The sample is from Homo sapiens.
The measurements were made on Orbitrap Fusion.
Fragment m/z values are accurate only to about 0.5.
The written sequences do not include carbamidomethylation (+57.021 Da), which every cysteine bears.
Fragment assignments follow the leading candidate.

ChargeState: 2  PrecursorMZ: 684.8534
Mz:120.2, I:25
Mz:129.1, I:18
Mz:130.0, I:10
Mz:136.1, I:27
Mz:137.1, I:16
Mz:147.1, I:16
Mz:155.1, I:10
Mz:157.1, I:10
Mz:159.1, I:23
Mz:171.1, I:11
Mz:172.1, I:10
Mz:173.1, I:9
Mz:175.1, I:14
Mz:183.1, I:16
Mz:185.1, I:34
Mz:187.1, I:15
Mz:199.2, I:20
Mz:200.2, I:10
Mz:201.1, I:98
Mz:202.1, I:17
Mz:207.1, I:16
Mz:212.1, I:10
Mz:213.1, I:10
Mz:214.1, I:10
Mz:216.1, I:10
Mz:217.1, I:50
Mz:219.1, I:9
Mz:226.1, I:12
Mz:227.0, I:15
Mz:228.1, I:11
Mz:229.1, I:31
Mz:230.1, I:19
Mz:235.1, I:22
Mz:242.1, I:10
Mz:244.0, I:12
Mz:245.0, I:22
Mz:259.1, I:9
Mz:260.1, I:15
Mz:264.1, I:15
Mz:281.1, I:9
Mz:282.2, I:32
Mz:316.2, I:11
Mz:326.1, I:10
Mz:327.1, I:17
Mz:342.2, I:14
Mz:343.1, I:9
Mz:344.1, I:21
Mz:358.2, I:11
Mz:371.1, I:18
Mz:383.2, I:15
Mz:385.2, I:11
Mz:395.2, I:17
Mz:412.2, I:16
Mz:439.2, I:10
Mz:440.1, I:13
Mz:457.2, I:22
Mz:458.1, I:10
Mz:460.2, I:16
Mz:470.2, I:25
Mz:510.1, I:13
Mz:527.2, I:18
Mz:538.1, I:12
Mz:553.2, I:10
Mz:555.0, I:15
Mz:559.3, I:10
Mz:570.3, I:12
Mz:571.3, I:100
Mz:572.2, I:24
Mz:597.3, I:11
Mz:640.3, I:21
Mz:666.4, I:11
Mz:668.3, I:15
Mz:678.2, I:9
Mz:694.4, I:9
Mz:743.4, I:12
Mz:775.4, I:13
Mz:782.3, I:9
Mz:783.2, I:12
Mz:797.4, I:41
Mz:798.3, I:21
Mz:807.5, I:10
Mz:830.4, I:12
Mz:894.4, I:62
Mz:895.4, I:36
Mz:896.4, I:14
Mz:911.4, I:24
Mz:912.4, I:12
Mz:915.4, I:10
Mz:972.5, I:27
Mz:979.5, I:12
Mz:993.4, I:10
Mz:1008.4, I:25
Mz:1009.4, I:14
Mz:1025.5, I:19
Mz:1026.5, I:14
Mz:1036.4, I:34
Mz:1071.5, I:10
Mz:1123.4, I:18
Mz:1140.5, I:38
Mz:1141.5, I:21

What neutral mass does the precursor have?
First m/z − 1.00728, then × 2: 1367.692 Da.

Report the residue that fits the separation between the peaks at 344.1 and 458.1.
Peak-to-peak difference 114.0; matches asparagine (N), residue mass 114.0.

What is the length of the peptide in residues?
The peptide has 12 residues.

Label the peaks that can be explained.
185.1 y1, 201.1 a2, 229.1 b2, 264.1 y2-H2O, 282.2 y2, 316.2 a3, 326.1 b3-H2O, 344.1 b3, 383.2 y3, 440.1 b4-H2O, 458.1 b4, 470.2 y4, 553.2 y5-H2O, 571.3 y5, 572.2 b5, 666.4 y6-H2O, 797.4 y7, 911.4 y8, 912.4 y8 iso1, 1025.5 y9, 1026.5 y9 iso1, 1140.5 y10, 1141.5 y10 iso1

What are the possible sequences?
DIDNNLITSTPR(+10) (firm)

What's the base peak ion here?
The ion at m/z 571.3 is y5, corresponding to the last 5 residues (TSTPR), charge 1+.